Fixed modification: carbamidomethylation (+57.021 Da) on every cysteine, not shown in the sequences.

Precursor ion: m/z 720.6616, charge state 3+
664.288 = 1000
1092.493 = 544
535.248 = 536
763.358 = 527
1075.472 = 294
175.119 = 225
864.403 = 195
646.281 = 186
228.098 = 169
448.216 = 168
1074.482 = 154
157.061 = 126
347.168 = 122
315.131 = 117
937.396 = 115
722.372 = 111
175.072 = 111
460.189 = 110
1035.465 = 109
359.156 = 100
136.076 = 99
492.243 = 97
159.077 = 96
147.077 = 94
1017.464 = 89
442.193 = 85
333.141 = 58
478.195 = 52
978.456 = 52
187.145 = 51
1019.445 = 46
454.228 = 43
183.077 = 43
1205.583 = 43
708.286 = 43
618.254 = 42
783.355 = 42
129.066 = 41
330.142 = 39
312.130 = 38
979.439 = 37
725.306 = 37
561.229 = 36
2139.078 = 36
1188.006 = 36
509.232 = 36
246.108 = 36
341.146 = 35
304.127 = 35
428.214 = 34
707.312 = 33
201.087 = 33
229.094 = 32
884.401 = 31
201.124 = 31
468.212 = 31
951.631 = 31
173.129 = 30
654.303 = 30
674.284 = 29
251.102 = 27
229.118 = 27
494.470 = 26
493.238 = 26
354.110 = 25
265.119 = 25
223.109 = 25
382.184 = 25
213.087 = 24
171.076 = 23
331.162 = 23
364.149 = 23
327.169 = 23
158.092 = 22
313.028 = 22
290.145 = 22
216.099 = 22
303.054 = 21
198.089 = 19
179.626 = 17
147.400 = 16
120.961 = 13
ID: SSASYTGAETLGGNTVESTGDR - 0.99
Modifications: none
Source protein: Tumor necrosis factor receptor superfamily member 27 (EDA2R, Q9HAV5)
Residues: 264-285
Neutral mass: 2158.963 Da
Order taken from the database: Y5-A8, E9-T10
Labelled peaks: int(GA) = 129.066; Imm-Y = 136.076; a(2) = 147.077; b(2)-H2O = 157.061; y(1)-NH3 = 158.092; int(SA) = 159.077; int(TV-CO) = 173.129; b(2) = 175.072; y(1) = 175.119; int(AE-H2O) = 183.077; int(AE) = 201.087; int(TV) = 201.124; y(4)-NH3^2 = 216.099; int(SY-CO) = 223.109; b(3)-H2O = 228.098; int(GGN) = 229.094; int(VE) = 229.118; b(3) = 246.108; int(SY) = 251.102; int(YT) = 265.119; y(2) = 290.145; b(4)-H2O = 315.131; y(3)-NH3 = 330.142; b(4) = 333.141; y(3) = 347.168; int(TGAE) = 359.156; y(7)^2 = 382.184; y(4) = 448.216; b(5)-H2O = 478.195; y(10)-H2O^2 = 509.232; y(5) = 535.248; y(6)-H2O = 646.281; y(6) = 664.288; b(8) = 725.306; y(7) = 763.358; y(8) = 864.403; b(10)-H2O = 937.396; y(9) = 978.456; y(10)-H2O = 1017.464; y(10) = 1035.465; y(11)-H2O = 1074.482; y(11)-NH3 = 1075.472; y(11) = 1092.493; y(12) = 1205.583

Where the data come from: Organism of origin: Homo sapiens. The spectra were recorded with HCD fragmentation.